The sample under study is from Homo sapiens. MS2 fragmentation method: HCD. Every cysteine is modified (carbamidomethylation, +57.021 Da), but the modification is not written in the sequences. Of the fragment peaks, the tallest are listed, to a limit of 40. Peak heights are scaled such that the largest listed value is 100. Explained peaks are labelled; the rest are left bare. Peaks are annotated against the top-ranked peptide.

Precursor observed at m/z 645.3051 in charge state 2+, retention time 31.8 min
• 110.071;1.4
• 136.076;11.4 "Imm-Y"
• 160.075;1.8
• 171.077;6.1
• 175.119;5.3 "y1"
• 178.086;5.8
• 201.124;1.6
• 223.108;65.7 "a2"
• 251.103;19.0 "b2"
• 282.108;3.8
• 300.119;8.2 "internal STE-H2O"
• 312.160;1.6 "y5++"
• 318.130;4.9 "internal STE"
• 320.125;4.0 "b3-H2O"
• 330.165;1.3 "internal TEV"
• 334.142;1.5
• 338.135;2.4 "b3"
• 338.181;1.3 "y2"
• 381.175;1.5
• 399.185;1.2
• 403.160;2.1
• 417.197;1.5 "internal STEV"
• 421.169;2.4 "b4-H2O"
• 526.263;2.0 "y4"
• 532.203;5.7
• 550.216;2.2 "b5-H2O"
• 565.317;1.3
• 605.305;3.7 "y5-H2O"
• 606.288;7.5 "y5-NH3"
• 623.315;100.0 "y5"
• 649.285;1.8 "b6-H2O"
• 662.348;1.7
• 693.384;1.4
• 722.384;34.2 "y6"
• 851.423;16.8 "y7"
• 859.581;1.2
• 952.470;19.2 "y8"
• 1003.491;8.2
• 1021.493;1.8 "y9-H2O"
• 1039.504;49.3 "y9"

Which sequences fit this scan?
SYSTEVPSTYR
Chance of being right: 99%
Also possible: none in contention